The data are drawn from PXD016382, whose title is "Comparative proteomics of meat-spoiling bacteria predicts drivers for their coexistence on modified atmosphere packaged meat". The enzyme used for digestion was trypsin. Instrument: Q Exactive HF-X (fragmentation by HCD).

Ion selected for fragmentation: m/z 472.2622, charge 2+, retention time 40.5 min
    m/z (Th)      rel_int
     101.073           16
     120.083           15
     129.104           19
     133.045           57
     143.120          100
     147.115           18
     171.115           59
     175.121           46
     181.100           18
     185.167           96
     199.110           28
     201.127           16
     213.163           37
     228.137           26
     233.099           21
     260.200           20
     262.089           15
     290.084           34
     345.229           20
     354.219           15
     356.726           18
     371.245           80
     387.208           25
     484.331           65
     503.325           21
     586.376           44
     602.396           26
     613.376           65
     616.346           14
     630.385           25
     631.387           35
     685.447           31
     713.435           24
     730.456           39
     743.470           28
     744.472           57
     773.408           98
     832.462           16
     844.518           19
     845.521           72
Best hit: GLC[Carbamidomethyl]ELPVR (99%)
PTMs: carbamidomethylation on C3
Calculated monoisotopic mass: 942.4957 Da
Mass error: +15.0 ppm
Explained intensity: 41%
Protein match: Capsular biosynthesis protein (CKN69_01935, A0A7Z8G6P2)
Measured neutral mass: 942.510 Da
Order taken from the database: G1-L2, P6-V7
What each peak is: C(cam) immonium 133.045, a2 143.120, b2 171.115, y1 175.121, y3-NH3 354.219, y3 371.245, y6^2 387.208, y4 484.331, y5 613.376, y6 773.408